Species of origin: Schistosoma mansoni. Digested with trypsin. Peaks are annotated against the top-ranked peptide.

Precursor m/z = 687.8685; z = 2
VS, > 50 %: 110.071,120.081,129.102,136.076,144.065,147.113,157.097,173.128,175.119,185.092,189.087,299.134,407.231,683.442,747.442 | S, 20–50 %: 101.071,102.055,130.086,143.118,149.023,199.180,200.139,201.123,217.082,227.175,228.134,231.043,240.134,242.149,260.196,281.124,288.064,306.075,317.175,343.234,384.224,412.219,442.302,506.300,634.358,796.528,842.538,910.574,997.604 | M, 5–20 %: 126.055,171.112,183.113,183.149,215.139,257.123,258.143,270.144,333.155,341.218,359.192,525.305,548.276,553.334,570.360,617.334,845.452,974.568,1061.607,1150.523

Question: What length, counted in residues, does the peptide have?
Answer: It has 12 residues.

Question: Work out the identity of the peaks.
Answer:
m/z 147.11: y1 +K
m/z 260.20: y2 +L
m/z 407.23: y3 +M(+15.99)
m/z 506.30: y4 +V
m/z 634.36: y5 +Q
m/z 747.44: y6 +L
m/z 974.57: y8 +NL
m/z 1061.61: y9 +S
m/z 217.08: b2 +DT
m/z 129.10: y1-H2O
m/z 130.09: y1-NH3
m/z 343.23: y3-CH4SO
m/z 442.30: y4-CH4SO
m/z 570.36: y5-CH4SO
m/z 617.33: y5-NH3
m/z 683.44: y6-CH4SO
m/z 796.53: y7-CH4SO
m/z 910.57: y8-CH4SO
m/z 997.60: y9-CH4SO
m/z 189.09: a2
m/z 281.12: int PSN-H2O
m/z 299.13: int PSN
m/z 341.22: int NLL
m/z 412.22: int PSNL
m/z 525.31: int PSNLL
m/z 101.07: imm. Q

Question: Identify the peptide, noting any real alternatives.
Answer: DTPSNLLQVM(+15.99)LK 0.99